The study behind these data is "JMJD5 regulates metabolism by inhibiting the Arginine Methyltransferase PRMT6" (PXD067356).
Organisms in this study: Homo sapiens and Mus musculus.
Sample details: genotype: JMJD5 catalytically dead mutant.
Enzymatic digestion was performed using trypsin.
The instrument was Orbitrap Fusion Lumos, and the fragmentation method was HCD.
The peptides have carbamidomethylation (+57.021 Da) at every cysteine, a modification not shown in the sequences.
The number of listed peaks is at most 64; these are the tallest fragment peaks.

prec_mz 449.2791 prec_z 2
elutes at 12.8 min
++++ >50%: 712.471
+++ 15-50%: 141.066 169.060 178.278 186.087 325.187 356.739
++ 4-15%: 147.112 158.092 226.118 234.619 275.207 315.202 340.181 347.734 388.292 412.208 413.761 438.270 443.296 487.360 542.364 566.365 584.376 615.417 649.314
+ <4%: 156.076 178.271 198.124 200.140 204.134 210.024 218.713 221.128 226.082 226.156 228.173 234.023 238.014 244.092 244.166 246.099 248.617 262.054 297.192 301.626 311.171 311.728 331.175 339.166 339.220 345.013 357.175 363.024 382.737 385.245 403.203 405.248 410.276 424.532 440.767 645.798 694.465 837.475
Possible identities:
  ANPQVLKK - 0.99
Modified residues: none
Molecular formula: C40H72N12O11
Theoretical neutral mass: 896.5444 Da
Error: -0.8 ppm
Share of listed intensity explained: 63%
Backbone bonds with an ion: 7 of 7
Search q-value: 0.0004
Measured neutral mass: 896.544 Da
Order not shown by the fragments: none
Peaks accounted for: 147.112 is y1 | 158.092 is a2 | 169.060 is b2-17 | 186.087 is b2 | 198.124 is internal-PQ-28 | 226.118 is internal-PQ | 275.207 is y2 | 325.187 is internal-PQV | 356.739 is y6(2+) | 388.292 is y3 | 405.248 is y7-17(2+) | 413.761 is y7(2+) | 438.270 is internal-PQVL | 440.767 is prec-17(2+) | 487.360 is y4 | 566.365 is internal-PQVLK | 615.417 is y5 | 712.471 is y6